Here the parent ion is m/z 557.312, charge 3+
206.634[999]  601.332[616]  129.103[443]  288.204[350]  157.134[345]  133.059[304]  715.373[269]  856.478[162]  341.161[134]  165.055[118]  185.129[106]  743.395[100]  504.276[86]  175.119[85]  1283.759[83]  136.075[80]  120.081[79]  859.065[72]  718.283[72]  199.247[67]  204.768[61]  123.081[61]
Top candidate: ALSDKLDLVNPSEIR (0.99)
Mods: none
Elemental formula: C72H124N20O25
Matched intensity: 45%
Bond coverage: 8 of 14
Observed mass: 1668.914 Da
Order not fixed by the main ion series: A1-L2, S3-D7, S12-E13
Fragment annotation: 157.134 -> a2; 175.119 -> y1; 185.129 -> b2; 288.204 -> y2; 504.276 -> y4; 601.332 -> y5; 715.373 -> y6; 743.395 -> b7; 856.478 -> b8

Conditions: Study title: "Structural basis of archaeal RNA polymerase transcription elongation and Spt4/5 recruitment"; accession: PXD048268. The sample was obtained from Pyrococcus furiosus. The sample: strain: HisOnly; material: His-tag affinity eluate from cell lysate; genotype: plasmid expressing 6xHis-tag only; treatment: pulldown bait: His-tag only (control); time: 12 hours growth; medium: half-strength SME with yeast extract, peptone, pyruvate; setting: 95 °C, anaerobic. Enzyme used for proteolysis: trypsin. The instrument used was Q Exactive HF.